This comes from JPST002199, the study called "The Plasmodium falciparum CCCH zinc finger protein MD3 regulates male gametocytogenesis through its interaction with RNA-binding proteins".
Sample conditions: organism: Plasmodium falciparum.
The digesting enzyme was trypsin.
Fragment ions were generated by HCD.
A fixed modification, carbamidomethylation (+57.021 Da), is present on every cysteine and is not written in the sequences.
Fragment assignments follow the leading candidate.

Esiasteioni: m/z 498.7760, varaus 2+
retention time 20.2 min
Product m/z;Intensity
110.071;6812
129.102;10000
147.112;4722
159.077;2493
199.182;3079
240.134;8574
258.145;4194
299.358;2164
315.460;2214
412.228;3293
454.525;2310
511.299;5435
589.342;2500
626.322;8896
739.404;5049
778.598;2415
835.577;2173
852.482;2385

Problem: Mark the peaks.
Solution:
| m/z | ion |
|---|---|
| 110.071 | imm(H) |
| 129.102 | y1-H2O |
| 147.112 | y1 |
| 240.134 | b3-H2O |
| 258.145 | b3 |
| 412.228 | y3 |
| 511.299 | y4 |
| 626.322 | y5 |
| 739.404 | y6 |
| 852.482 | y7 |

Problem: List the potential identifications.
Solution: GSLIDVHQK
Estimated confidence: 0.99

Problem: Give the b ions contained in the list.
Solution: b3.